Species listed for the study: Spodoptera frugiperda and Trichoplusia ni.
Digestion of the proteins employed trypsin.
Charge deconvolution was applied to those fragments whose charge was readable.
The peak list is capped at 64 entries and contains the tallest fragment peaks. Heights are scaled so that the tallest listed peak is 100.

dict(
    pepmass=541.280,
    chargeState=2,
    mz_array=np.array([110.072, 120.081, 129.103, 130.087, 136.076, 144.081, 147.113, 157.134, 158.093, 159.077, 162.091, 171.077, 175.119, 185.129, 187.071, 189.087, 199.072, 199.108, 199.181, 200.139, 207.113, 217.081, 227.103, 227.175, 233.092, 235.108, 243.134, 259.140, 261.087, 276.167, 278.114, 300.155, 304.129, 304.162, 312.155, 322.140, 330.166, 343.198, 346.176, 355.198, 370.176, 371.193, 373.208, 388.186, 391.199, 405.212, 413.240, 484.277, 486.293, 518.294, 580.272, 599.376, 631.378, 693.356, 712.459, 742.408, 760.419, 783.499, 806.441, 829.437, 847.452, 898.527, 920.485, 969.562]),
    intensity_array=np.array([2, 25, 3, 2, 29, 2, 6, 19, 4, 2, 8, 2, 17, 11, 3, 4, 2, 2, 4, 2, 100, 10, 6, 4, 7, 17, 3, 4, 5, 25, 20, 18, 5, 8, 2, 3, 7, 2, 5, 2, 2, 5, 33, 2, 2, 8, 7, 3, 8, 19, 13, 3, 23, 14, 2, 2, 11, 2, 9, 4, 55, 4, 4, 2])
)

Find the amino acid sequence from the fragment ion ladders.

The precursor appears at m/z 541.280 with charge 2+; its neutral mass is 1080.545 Da.

y series (read from the C-terminus; start 19.018, water plus a proton):
y1 175.119: +156.101 = R
y2 276.167: +101.048 = T
y3 405.212: +129.045 = E
y4 518.294: +113.082 = L/I
y5 631.378: +113.084 = L/I
y6 760.419: +129.041 = E
y7 847.452: +87.033 = S
Last y -> MH+ (whole peptide): 234.10 = possibly A + Y, or F + S, or H + P (order not shown)

b series, read from the N-terminus, starting from a proton (1.007):
b2 235.108: +234.101 = possibly A + Y, or F + S, or H + P (order not shown)
b3 322.140: +87.032 = S

These singly charged ions give only part of the sequence: [234.101 Da]SELLETR. Each L may be isoleucine.

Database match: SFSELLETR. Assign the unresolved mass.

The gap of 234.101 is SF, calculated 234.100.
Whole peptide: calculated 1080.545 Da, measured 1080.545.

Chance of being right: 99%
Matched peaks: 207.113 [a2], 847.452 [y7], 120.081 [Imm-F], 276.167 [y2], 631.378 [y5], 518.294 [y4], 235.108 [b2], 175.119 [y1], 760.419 [y6], 217.081 [internal SE], 405.212 [y3], 330.166 [internal SEL], 304.129 [b3-H2O], 189.087 [internal SE-CO], 829.437 [y7-H2O], 199.181 [internal LL-CO], 259.140 [y2-NH3], 227.175 [internal LL], 158.093 [y1-NH3], 322.140 [b3], 243.134 [internal EL], 199.072 [internal SE-H2O], 312.155 [internal SEL-H2O], 742.408 [y6-H2O], 388.186 [y3-NH3]